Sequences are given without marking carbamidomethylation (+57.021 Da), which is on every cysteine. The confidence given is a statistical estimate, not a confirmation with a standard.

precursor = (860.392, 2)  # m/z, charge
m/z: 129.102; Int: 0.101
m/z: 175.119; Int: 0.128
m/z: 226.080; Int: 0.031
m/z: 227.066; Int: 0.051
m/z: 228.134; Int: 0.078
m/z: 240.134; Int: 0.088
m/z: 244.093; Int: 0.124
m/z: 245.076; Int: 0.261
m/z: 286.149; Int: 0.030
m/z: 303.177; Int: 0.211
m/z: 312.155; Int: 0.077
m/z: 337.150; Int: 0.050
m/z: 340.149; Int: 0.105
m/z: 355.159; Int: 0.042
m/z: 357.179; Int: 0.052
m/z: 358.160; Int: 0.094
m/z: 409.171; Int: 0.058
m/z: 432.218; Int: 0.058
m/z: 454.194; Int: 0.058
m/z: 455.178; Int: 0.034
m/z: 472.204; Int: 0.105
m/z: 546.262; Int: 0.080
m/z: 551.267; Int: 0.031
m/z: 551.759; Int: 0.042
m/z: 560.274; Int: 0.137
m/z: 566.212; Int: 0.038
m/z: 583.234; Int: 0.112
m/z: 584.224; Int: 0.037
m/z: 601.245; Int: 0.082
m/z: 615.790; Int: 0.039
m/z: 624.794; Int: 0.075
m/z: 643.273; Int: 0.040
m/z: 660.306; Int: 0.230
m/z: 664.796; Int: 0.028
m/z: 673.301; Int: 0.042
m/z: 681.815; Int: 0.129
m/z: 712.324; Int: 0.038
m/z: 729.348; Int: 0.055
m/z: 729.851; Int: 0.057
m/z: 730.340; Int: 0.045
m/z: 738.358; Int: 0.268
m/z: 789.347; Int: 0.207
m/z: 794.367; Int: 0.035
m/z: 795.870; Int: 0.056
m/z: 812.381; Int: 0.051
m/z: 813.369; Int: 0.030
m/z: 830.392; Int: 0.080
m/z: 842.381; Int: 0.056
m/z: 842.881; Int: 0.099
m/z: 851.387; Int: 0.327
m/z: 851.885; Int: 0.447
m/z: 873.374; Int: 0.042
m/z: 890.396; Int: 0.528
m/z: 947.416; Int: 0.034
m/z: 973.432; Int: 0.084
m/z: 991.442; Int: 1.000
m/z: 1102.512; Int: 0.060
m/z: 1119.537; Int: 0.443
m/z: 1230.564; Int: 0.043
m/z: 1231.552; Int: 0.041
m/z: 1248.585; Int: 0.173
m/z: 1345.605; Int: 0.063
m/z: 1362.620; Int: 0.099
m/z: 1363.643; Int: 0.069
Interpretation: EDLNEKTTENNEQR [99%]
Elemental formula: C67H110N22O31
Calculated mass: 1718.7707 Da
Precursor neutral mass: 1718.769 Da
Residues the ladder does not order: none
Peaks accounted for:
m/z: 129.102; Int: 0.101 [n/a]
m/z: 175.119; Int: 0.128 [y1]
m/z: 226.080; Int: 0.031 [int(NE-H2O)]
m/z: 227.066; Int: 0.051 [b2-H2O]
m/z: 228.134; Int: 0.078 [int(LN)]
m/z: 240.134; Int: 0.088 [n/a]
m/z: 244.093; Int: 0.124 [int(NE)]
m/z: 245.076; Int: 0.261 [b2]
m/z: 286.149; Int: 0.030 [y2-NH3]
m/z: 303.177; Int: 0.211 [y2]
m/z: 312.155; Int: 0.077 [n/a]
m/z: 337.150; Int: 0.050 [n/a]
m/z: 340.149; Int: 0.105 [b3-H2O]
m/z: 355.159; Int: 0.042 [n/a]
m/z: 357.179; Int: 0.052 [int(LNE)]
m/z: 358.160; Int: 0.094 [b3]
m/z: 409.171; Int: 0.058 [n/a]
m/z: 432.218; Int: 0.058 [y3]
m/z: 454.194; Int: 0.058 [b4-H2O]
m/z: 455.178; Int: 0.034 [b4-NH3]
m/z: 472.204; Int: 0.105 [b4]
m/z: 546.262; Int: 0.080 [y4]
m/z: 551.267; Int: 0.031 [y9-H2O++]
m/z: 551.759; Int: 0.042 [y9-NH3++]
m/z: 560.274; Int: 0.137 [y9++]
m/z: 566.212; Int: 0.038 [n/a]
m/z: 583.234; Int: 0.112 [b5-H2O]
m/z: 584.224; Int: 0.037 [b5-NH3]
m/z: 601.245; Int: 0.082 [b5]
m/z: 615.790; Int: 0.039 [y10-H2O++]
m/z: 624.794; Int: 0.075 [y10++]
m/z: 643.273; Int: 0.040 [y5-NH3]
m/z: 660.306; Int: 0.230 [y5]
m/z: 664.796; Int: 0.028 [n/a]
m/z: 673.301; Int: 0.042 [y11-NH3++]
m/z: 681.815; Int: 0.129 [y11++]
m/z: 712.324; Int: 0.038 [n/a]
m/z: 729.348; Int: 0.055 [n/a]
m/z: 729.851; Int: 0.057 [y12-NH3++]
m/z: 730.340; Int: 0.045 [n/a]
m/z: 738.358; Int: 0.268 [y12++]
m/z: 789.347; Int: 0.207 [y6]
m/z: 794.367; Int: 0.035 [n/a]
m/z: 795.870; Int: 0.056 [y13++]
m/z: 812.381; Int: 0.051 [b7-H2O]
m/z: 813.369; Int: 0.030 [b7-NH3]
m/z: 830.392; Int: 0.080 [b7]
m/z: 842.381; Int: 0.056 [n/a]
m/z: 842.881; Int: 0.099 [n/a]
m/z: 851.387; Int: 0.327 [precursor-H2O++]
m/z: 851.885; Int: 0.447 [precursor-NH3++]
m/z: 873.374; Int: 0.042 [y7-NH3]
m/z: 890.396; Int: 0.528 [y7]
m/z: 947.416; Int: 0.034 [n/a]
m/z: 973.432; Int: 0.084 [y8-H2O]
m/z: 991.442; Int: 1.000 [y8]
m/z: 1102.512; Int: 0.060 [y9-NH3]
m/z: 1119.537; Int: 0.443 [y9]
m/z: 1230.564; Int: 0.043 [y10-H2O]
m/z: 1231.552; Int: 0.041 [y10-NH3]
m/z: 1248.585; Int: 0.173 [y10]
m/z: 1345.605; Int: 0.063 [y11-NH3]
m/z: 1362.620; Int: 0.099 [y11]
m/z: 1363.643; Int: 0.069 [n/a]

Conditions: Sample details: run type: standard. Which fragmentation method? HCD. The sample consists of synthetic peptides.